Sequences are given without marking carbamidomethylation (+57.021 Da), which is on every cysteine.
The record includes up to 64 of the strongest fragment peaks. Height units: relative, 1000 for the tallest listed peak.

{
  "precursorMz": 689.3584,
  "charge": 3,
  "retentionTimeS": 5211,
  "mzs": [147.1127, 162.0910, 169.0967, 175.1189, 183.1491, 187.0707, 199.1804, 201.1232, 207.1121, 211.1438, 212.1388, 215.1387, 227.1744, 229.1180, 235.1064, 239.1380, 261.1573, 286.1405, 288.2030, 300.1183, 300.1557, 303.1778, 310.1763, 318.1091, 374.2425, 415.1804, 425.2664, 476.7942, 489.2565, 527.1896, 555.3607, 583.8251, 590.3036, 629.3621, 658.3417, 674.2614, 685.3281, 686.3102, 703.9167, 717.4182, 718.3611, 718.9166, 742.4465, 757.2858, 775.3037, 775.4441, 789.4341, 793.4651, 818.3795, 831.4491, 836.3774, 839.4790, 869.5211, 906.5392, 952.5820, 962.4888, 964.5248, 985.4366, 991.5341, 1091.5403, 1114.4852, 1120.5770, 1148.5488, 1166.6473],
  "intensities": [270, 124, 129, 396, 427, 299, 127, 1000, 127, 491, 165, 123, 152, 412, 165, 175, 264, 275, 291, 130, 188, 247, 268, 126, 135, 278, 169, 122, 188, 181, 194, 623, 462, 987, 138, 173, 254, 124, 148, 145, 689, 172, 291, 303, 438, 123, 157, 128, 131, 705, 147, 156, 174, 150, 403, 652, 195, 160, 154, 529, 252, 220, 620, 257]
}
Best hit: (ac)-M(ox)EHAFTPLEPLLPTGNLK
Estimated probability: 0.99
Modified residues: acetylation on the N-terminus and oxidation on M1; Elemental formula: C94H148N22O28S; Mass error: -1.0 ppm; Share of listed intensity explained: 19%; From protein: Thiamine pyrophosphokinase 1 (Tpk1, Q9R0M5); Taxon: Mus musculus; Residues whose order the peaks leave open: M1-A4, P7-L8, P10-L11, P13-G15, N16-L17
Peak labels: y1 (147.11); y3 (374.24); y6 (629.36); y7 (742.45); y9 (952.58); y9^2 (476.79); b4 (527.19); b5 (674.26); b6 (775.30); b8 (985.44); b9 (1114.49)

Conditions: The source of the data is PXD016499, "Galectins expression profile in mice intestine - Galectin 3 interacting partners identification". The material is from Mus musculus. Experimental condition: strain: C57BL/6; material: jejunum enterocytes. Cleavage enzyme: trypsin. Fragmentation was done with HCD.